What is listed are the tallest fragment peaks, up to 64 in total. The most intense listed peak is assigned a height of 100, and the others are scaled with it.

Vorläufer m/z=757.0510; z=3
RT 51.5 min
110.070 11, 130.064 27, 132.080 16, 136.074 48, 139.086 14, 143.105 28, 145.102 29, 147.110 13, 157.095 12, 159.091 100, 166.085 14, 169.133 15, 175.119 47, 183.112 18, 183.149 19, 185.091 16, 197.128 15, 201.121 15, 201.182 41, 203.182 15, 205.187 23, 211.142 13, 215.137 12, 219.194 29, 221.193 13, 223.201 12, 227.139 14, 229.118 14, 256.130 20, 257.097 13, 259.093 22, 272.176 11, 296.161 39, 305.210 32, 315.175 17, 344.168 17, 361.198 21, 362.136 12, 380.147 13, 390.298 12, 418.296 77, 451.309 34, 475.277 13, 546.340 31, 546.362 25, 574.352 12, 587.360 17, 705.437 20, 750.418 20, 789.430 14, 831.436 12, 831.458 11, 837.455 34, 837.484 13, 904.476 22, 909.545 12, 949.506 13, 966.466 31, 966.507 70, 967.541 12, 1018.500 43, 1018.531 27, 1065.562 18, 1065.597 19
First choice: [iTRAQ8plex]-LQQDDNWVESYLLWR
Conf.: 0.99
Mods: an iTRAQ 8-plex tag on the N-terminus | Calculated mass: 2268.1482 Da | Precursor error: -7.5 ppm | Bond coverage: 12 of 14 | Stretches of unproven order: Q3-D4
Assignments:
110.070 11 [?], 130.064 27 [?], 132.080 16 [?], 136.074 48 [Y immonium], 139.086 14 [?], 143.105 28 [?], 145.102 29 [?], 147.110 13 [?], 157.095 12 [?], 159.091 100 [W immonium], 166.085 14 [?], 169.133 15 [?], 175.119 47 [y1], 183.112 18 [?], 183.149 19 [?], 185.091 16 [?], 197.128 15 [?], 201.121 15 [?], 201.182 41 [?], 203.182 15 [?], 205.187 23 [?], 211.142 13 [?], 215.137 12 [?], 219.194 29 [?], 221.193 13 [?], 223.201 12 [?], 227.139 14 [?], 229.118 14 [?], 256.130 20 [?], 257.097 13 [?], 259.093 22 [?], 272.176 11 [?], 296.161 39 [?], 305.210 32 [whole tag], 315.175 17 [?], 344.168 17 [y2-NH3], 361.198 21 [y2], 362.136 12 [?], 380.147 13 [?], 390.298 12 [a1], 418.296 77 [b1], 451.309 34 [?], 475.277 13 [?], 546.340 31 [?], 546.362 25 [b2], 574.352 12 [?], 587.360 17 [y4], 705.437 20 [?], 750.418 20 [y5], 789.430 14 [b4], 831.436 12 [?], 831.458 11 [?], 837.455 34 [y6], 837.484 13 [?], 904.476 22 [b5], 909.545 12 [?], 949.506 13 [?], 966.466 31 [?], 966.507 70 [y7], 967.541 12 [?], 1018.500 43 [b6], 1018.531 27 [?], 1065.562 18 [y8], 1065.597 19 [?]

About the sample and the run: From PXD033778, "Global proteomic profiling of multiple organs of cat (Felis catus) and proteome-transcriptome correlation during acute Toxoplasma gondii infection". This one is from Felis catus. The sample: time: 7 days post-infection. The digestion used trypsin. Mass spectrometer: TripleTOF 5600.